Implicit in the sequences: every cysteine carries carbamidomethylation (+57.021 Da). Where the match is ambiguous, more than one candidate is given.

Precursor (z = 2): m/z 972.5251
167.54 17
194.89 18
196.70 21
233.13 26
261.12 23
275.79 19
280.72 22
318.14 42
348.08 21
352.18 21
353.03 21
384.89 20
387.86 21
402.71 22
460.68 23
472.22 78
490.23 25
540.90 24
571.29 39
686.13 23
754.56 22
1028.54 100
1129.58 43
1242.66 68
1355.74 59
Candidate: (+26)-AYGATVILTPAEEGIIGSR 35%; or something else 65%
Precursor neutral mass: 1943.036 Da
Peaks accounted for: 1028.54 y10; 1129.58 y11; 1242.66 y12; 1355.74 y13; 261.12 b2; 318.14 b3; 490.23 b5; 472.22 b5-H2O; 571.29 b6-H2O; 233.13 a2

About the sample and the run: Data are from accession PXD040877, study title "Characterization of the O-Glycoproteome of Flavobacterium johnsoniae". Sample organism: Flavobacterium johnsoniae UW101. Sample details: strain: UW101; extract: SDS-PAGE gel bands, trypsin digest. The protease here was trypsin. These spectra were measured on Orbitrap Fusion Lumos.